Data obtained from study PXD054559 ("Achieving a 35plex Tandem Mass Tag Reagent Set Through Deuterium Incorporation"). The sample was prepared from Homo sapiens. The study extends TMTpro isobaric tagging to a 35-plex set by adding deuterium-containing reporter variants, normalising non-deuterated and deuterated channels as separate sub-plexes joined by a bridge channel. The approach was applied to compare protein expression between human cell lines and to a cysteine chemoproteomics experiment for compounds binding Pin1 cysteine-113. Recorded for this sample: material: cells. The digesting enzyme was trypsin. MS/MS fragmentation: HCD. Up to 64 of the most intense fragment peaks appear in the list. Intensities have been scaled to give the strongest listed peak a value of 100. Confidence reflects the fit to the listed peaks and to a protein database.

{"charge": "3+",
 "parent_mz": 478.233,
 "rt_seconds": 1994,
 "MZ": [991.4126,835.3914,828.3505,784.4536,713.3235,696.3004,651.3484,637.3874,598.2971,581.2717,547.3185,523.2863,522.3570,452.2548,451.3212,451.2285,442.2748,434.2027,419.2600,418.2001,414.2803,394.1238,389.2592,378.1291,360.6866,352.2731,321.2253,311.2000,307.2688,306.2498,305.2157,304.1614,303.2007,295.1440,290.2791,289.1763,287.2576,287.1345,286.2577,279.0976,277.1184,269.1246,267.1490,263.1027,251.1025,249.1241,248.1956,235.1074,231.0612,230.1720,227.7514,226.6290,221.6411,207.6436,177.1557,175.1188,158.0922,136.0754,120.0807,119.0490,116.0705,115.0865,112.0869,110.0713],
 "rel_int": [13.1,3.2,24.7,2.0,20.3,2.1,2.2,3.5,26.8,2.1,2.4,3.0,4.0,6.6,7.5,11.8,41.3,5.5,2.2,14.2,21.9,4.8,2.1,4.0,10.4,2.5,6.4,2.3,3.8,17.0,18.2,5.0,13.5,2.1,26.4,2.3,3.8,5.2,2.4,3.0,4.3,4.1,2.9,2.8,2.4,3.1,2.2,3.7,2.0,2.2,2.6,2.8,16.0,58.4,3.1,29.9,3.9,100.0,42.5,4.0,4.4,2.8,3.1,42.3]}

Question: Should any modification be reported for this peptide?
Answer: The answer is yes: a TMTpro tag on the N-terminus.

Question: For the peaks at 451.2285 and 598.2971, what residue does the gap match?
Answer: They sit 147.0686 apart, and that matches phenylalanine (F) (residue mass 147.0684).

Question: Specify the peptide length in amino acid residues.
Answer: Its length is 8 residues.

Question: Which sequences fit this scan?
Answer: {"[TMTpro]-HYDDFFER": "99%"}

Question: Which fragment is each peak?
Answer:
  136.0754 immonium Y
  120.0807 immonium F
  110.0713 immonium H
  442.2748 b1
  175.1188 y1
  598.2971 y4
  828.3505 y6
  414.2803 a1
  713.3235 y5
  305.2157 intact tag
  221.6411 b1^2
  418.2001 b4^2
  991.4126 y7
  451.2285 y3
  360.6866 b3^2
  434.2027 y3-NH3
  287.1345 y2-NH3
  304.1614 y2
  394.1238 int(YDD)
  277.1184 int(FE)
  378.1291 int(DDF)
  158.0922 y1-NH3
  235.1074 int(DF-CO)
  835.3914 b4
  249.1241 int(FE-CO)
  112.0869 immonium R-NH3
  279.0976 int(YD)
  267.1490 int(FF-CO)
  263.1027 int(DF)
  251.1025 int(YD-CO)
  295.1440 int(FF)
  696.3004 y5-NH3
  581.2717 y4-NH3
  231.0612 int(DD)

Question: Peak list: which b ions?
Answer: b1, b3 and b4.

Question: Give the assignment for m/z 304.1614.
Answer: m/z 304.1614 is due to y2, that is, the last 2 residues (ER), charge 1+.